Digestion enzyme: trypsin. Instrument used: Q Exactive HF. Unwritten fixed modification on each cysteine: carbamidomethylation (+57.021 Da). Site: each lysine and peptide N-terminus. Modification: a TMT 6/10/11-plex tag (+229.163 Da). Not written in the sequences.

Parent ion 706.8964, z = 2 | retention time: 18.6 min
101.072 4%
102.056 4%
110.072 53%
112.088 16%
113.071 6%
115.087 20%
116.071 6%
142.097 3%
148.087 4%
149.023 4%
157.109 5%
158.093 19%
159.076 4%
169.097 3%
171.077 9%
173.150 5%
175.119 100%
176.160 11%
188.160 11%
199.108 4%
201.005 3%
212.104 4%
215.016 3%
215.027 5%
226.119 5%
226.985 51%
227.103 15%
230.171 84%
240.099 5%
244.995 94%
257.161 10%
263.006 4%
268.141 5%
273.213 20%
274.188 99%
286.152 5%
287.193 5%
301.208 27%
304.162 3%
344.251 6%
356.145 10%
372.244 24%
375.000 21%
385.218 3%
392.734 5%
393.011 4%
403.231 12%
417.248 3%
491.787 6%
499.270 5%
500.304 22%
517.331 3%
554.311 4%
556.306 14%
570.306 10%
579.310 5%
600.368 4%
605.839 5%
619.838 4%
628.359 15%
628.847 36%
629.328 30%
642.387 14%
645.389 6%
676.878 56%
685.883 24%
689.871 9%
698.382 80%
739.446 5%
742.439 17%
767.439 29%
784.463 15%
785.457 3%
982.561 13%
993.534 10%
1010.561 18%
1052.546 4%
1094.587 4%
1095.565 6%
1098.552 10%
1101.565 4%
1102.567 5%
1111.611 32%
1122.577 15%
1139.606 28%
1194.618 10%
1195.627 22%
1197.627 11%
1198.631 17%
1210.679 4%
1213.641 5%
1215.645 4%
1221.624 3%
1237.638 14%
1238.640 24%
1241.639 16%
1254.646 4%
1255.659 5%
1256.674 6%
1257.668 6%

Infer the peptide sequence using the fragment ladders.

From precursor m/z 706.8964 and charge 2+, the neutral mass comes to 1411.778 Da.

y ladder from the C-terminus, baseline water + proton = 19.018:
y1 175.119: +156.101 = R
y2 274.188: +99.069 = V
y3 403.231: +129.043 = E
y5 629.328: +226.097 = a gap (could be E + P, in either order)
Interval from the last y ion to the full peptide (MH+): 783.46 = an open gap

Series: b; read from: N-terminus; start: a proton (1.007):
b1 301.208: +300.201 = A with the terminal +229.16
b2 372.244: +71.036 = A
b3 500.304: +128.060 = Q
b4 628.359: +128.055 = Q
b5 784.463: +156.104 = R
b7 1010.561: +226.098 = a gap (could be E + P, in either order)
b8 1139.606: +129.045 = E
Last b ion to whole peptide (MH+, less water): 255.17 = a gap (could be R + V, in either order)

Putting the steps together: AAQQR<226.098>EVR. This is not a full sequence.

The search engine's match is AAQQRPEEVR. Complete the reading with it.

PE weighs 226.095, for the gap of 226.098.
Calculated mass 1411.773 Da; observed 1411.778 Da.

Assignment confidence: 0.99
Assigned peaks: immonium Q at 101.072, immonium E at 102.056, immonium R-NH3 at 112.088, y1-H2O at 157.109, y1-NH3 at 158.093, y1 at 175.119, intact tag at 230.171, y2-NH3 at 257.161, a1 at 273.213, y2 at 274.188, b1 at 301.208, a2 at 344.251, internal PEE at 356.145, b2 at 372.244, y3-H2O at 385.218, b5++ at 392.734, y3 at 403.231, b3 at 500.304, b8++ at 570.306, a4 at 600.368, b9++ at 619.838, b4 at 628.359, y5 at 629.328, p-NH3++ at 698.382, b5-NH3 at 767.439, b5 at 784.463, a7 at 982.561, b7-NH3 at 993.534, b7 at 1010.561, y9-NH3 at 1095.565, a8 at 1111.611, b8-NH3 at 1122.577, b8 at 1139.606